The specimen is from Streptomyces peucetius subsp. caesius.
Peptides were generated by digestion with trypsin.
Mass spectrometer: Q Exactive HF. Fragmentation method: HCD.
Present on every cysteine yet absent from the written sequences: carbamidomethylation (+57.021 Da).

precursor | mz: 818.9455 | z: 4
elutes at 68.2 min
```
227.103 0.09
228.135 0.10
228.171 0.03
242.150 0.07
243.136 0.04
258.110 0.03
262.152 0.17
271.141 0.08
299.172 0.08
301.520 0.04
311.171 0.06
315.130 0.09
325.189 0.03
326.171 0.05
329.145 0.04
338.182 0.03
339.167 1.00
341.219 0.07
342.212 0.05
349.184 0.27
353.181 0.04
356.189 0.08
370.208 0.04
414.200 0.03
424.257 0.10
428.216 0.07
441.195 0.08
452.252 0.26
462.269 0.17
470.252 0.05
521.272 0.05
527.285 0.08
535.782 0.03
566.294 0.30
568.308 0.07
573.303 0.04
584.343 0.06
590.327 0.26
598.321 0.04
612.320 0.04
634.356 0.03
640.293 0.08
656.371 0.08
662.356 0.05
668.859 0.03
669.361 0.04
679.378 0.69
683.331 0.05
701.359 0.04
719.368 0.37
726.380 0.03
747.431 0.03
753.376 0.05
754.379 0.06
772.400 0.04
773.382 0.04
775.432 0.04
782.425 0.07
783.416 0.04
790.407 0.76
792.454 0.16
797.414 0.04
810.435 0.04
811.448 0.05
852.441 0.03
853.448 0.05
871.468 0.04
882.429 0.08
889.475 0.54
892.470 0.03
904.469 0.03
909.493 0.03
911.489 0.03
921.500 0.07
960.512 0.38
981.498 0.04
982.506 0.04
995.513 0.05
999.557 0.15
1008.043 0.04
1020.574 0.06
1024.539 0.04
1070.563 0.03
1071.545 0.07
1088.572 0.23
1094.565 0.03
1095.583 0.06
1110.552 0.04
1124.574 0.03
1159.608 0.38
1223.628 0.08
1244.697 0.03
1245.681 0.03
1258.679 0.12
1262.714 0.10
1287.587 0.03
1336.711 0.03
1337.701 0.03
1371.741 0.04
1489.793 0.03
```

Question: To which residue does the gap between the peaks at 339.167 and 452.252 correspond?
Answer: Observed 113.085, residue mass 113.084, matched to leucine or isoleucine (L/I).

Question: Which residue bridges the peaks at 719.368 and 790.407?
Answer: gap=71.039; residue=alanine (A); residue mass=71.037

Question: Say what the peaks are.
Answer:
262.152 y_2
349.184 y_3
462.269 y_4
590.327 y_5
719.368 y_6
790.407 y_7
889.475 y_8
960.512 y_9
1088.572 y_10
1159.608 y_11
1258.679 y_12
339.167 b_3
452.252 b_4
566.294 b_5
679.378 b_6
921.500 b_8
1020.574 b_9
1262.714 b_11
1008.043 b_18++
573.303 y_5-NH3
701.359 y_6-H2O
772.400 y_7-H2O
773.382 y_7-NH3
871.468 y_8-H2O
1070.563 y_10-H2O
1071.545 y_10-NH3
535.782 y_10-H2O++
662.356 b_6-NH3
775.432 b_7-NH3
1244.697 b_11-H2O
1245.681 b_11-NH3
311.171 a_3
424.257 a_4
227.103 internal PE
228.135 internal VQ
228.171 internal VK
242.150 internal QL
243.136 internal LE
258.110 internal EQ
271.141 internal AQA
299.172 internal VAQ
315.130 internal DAQ
326.171 internal PEV
329.145 internal AEQ
341.219 internal VQL
342.212 internal VKN
370.208 internal VAQA
414.200 internal VDAQ
428.216 internal DAQL
441.195 internal PEVD
640.293 internal PEVDAQ

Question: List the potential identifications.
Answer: {"[Gln->pyro-Glu]-QVQLNILEVKNPEVDAQLVAQAVAEQLSSR": "99%"}

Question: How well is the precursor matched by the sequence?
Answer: The error is +3.6 ppm, given a calculated m/z of 818.9426.

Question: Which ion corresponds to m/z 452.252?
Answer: m/z 452.252: b_4, the first 4 residues (QVQL), charge 1+.

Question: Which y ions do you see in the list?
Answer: y2, y3, y4, y5, y6, y7, y8, y9, y10, y11 and y12.

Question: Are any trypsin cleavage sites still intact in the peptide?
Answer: The chain stayed uncut after K10, which makes 1.